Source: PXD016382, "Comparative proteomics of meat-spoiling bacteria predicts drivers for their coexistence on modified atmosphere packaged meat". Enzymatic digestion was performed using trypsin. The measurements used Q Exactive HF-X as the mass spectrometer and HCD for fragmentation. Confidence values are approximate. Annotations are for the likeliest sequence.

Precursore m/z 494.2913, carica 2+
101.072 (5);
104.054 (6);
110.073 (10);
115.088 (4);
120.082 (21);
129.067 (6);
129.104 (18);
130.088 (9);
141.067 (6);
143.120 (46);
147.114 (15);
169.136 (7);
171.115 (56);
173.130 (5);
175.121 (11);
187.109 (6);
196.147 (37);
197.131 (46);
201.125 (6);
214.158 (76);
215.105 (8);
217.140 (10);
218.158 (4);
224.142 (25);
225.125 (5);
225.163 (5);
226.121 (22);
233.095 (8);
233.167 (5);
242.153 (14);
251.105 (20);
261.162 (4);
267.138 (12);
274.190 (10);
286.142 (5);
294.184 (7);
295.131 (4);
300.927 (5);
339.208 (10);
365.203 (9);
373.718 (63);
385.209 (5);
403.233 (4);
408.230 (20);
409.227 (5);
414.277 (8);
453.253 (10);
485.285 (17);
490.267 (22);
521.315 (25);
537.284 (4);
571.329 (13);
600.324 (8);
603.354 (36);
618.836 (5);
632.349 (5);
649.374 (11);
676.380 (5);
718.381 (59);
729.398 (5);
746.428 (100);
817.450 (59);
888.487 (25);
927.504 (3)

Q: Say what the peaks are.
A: 101.07 a1 | 120.08 imm. F | 129.10 y1-H2O | 130.09 y1-NH3 | 147.11 y1 | 214.16 a2 | 224.14 b2-H2O | 225.13 b2-NH3 | 226.12 internal PQ | 242.15 b2 | 261.16 y4++ | 294.18 y2 | 339.21 b3 | 365.20 y6-NH3++ | 373.72 y6++ | 408.23 y3 | 453.25 internal PQIN | 485.29 precursor-H2O++ | 521.32 y4 | 600.32 internal PQINF | 632.35 y5-NH3 | 649.37 y5 | 676.38 b6-H2O | 729.40 y6-NH3 | 746.43 y6

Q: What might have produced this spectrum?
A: QLPQINFK, probability 99%

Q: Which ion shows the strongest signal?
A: Peak at m/z 746.428, assigned y6: the last 6 residues (PQINFK), charge 1+.

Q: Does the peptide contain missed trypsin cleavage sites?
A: No missed cleavages.